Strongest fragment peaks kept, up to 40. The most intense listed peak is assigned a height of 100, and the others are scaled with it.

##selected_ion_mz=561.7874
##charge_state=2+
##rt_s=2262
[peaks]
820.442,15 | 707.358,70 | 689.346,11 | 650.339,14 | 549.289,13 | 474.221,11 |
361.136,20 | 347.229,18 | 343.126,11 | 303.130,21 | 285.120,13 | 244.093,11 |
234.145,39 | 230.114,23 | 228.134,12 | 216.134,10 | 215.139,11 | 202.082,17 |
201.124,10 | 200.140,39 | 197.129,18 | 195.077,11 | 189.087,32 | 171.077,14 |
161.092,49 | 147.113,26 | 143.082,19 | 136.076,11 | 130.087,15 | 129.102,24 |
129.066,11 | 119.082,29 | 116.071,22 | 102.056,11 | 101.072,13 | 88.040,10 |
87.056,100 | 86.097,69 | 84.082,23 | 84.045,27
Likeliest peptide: TSNLGTSDISK
Certainty: 99%
Formula: C45H79N13O20
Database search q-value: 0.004
Source protein: ATP-dependent Clp protease ATP-binding subunit ClpC1 (clpC1, A0R574)
Residues: 665-675
Precursor neutral mass: 1121.560 Da
Peptide ends: one end was not made by the enzyme
Order taken from the database: T1-S2, S7-D8
Labelled peaks:
84.08,immonium K-NH3
86.10,immonium L/I
87.06,immonium N
88.04,immonium D
129.10,y1-H2O
130.09,y1-NH3
147.11,y1
161.09,a2
171.08,b2-H2O
189.09,b2
200.14,internal NL-CO
201.12,internal IS
202.08,internal SN
216.13,y2-H2O
228.13,internal NL
234.15,y2
285.12,b3-H2O
303.13,b3
347.23,y3
361.14,internal GTSD
549.29,y5
650.34,y6
689.35,y7-H2O
707.36,y7
820.44,y8

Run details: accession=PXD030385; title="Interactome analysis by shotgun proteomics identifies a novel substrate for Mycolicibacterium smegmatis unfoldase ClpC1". Sample source (organism): Mycolicibacterium smegmatis MC2 155. Recorded for this sample: strain: MC2155; treatment: anti-FLAG co-immunoprecipitation. Digestion protease: trypsin. Data acquired on Q Exactive.